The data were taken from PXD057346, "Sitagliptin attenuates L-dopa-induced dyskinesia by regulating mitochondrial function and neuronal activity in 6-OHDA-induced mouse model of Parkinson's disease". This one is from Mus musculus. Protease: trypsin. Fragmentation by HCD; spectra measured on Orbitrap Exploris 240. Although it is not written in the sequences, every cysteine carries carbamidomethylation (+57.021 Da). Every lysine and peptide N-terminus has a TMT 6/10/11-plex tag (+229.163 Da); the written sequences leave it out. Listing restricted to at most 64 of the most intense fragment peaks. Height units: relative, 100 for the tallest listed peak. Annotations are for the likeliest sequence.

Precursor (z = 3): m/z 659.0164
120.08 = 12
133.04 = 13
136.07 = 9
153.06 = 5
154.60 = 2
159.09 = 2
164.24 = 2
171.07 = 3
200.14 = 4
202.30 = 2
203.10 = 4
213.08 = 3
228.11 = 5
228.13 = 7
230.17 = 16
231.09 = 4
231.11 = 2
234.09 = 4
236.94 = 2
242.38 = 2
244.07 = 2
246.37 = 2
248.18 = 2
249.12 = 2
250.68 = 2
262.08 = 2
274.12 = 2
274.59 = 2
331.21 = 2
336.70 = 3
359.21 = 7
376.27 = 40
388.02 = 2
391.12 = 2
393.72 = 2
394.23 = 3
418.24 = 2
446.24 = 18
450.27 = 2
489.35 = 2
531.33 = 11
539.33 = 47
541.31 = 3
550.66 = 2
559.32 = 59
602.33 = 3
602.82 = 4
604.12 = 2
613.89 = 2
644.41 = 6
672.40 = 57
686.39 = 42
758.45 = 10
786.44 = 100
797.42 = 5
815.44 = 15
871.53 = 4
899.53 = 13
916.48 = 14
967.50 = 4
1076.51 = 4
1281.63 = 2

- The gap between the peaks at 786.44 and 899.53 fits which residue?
  The residue mass of leucine or isoleucine (L/I) is 113.08, which matches the gap of 113.09.

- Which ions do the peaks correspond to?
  {"y1": 376.27, "y2": 539.33, "y3": 686.39, "y4": 815.44, "y5": 916.48, "y6": 1076.51, "b1": 359.21, "b2": 446.24, "b3": 559.32, "b4": 672.40, "b5": 786.44, "b6": 899.53, "y4-18": 797.42, "b3-18": 541.31, "a1": 331.21, "a2": 418.24, "a3": 531.33, "a4": 644.41, "a5": 758.45, "a6": 871.53, "internal-LN-28": 200.14, "internal-TE-28": 203.10, "internal-TE-18": 213.08, "internal-LN": 228.13, "internal-TE": 231.09, "internal-CT-28": 234.09, "internal-CT-18": 244.07, "internal-CT": 262.08, "internal-IC": 274.12, "internal-CTE": 391.12, "immonium F": 120.08, "immonium C(cam)": 133.04, "immonium Y": 136.07, "cleaved tag": 230.17}

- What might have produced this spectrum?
  ESLLNICTEFYK
Probability: 99%